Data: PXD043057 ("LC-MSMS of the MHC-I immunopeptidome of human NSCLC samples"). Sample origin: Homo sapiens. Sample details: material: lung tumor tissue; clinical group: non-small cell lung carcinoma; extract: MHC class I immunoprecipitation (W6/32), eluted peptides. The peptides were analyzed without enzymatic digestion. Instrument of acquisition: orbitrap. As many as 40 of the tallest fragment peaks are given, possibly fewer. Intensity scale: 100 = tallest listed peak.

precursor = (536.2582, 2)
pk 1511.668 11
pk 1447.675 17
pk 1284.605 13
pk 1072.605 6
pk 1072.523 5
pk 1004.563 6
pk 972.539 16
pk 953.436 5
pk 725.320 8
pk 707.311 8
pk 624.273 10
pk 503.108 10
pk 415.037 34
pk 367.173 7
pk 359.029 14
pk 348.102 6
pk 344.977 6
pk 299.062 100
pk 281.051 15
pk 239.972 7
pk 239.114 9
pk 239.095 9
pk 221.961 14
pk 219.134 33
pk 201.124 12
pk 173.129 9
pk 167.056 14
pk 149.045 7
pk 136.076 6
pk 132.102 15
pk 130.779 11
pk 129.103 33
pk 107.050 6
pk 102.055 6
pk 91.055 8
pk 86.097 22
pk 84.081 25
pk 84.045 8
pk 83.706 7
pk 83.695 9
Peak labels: 84.045 imm E-H2O | 86.097 imm L/I | 102.055 imm E | 132.102 y1+ | 201.124 y2-H2O+ | 219.134 y2+ | 239.114 b2+ | 367.173 b3+ | 624.273 b5+ | 707.311 b6-H2O+ | 725.320 b6+ | 953.436 y8-NH3+
ID: THQQETQSI (prob. 99%)
Modifications: none
Chemical formula: C43H70N14O18
Calculated monoisotopic mass: 1070.4993 Da
Error: +2.4 ppm
Explained intensity: 25%
Bond coverage: 6 of 8
Species: Homo sapiens
Stretches of unproven order: T1-H2, Q4-E5